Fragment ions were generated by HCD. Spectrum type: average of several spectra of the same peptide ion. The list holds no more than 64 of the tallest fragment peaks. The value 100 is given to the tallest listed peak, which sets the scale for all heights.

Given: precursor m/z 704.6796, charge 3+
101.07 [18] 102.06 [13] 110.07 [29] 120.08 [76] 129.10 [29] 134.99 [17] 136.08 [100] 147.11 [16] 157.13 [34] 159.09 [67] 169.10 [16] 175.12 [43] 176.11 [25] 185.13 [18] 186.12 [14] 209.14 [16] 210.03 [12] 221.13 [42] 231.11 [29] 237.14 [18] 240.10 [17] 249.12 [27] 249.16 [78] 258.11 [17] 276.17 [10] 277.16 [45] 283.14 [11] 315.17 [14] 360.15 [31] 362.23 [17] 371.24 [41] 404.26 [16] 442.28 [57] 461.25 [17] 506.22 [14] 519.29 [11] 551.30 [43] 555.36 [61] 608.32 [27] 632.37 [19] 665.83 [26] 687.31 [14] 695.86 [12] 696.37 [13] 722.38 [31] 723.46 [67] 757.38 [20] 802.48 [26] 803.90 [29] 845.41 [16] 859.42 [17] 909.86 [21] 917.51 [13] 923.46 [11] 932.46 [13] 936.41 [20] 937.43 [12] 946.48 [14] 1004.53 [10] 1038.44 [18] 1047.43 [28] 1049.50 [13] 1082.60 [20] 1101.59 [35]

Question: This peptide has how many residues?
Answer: Length: 18 residues.

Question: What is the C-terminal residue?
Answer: It is arginine (R).

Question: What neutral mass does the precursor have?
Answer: (m/z − 1.00728) × 3 = 2111.017 Da.

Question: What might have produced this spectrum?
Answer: FTEQYLDNPSDGILDKTR
Match confidence: 0.99

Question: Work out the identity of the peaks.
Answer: y1 = 175.12 | y2 = 276.17 | y3 = 404.26 | y4 = 519.29 | y5 = 632.37 | y7 = 802.48 | y8 = 917.51 | y9 = 1004.53 | y10 = 1101.59 | y10^2 = 551.30 | y11^2 = 608.32 | y12^2 = 665.83 | y13^2 = 722.38 | y14^2 = 803.90 | y16^2 = 932.46 | b2 = 249.12 | b4 = 506.22 | y15-NH3^2 = 859.42 | y16-H2O^2 = 923.46 | b2-H2O = 231.11 | b3-H2O = 360.15 | a2 = 221.13 | EQ-H2O internal = 240.10 | YL-CO internal = 249.16 | EQ internal = 258.11 | YL internal = 277.16 | imm. Q = 101.07 | imm. E = 102.06 | imm. F = 120.08 | imm. Y = 136.08

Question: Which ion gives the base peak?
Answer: The peak at m/z 136.08 is the ion imm. Y, which here means the immonium ion of tyrosine.

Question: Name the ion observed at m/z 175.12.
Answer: m/z 175.12 is identified as y1, representing the last residue (R), charge 1+.

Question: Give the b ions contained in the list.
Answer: b2 and b4.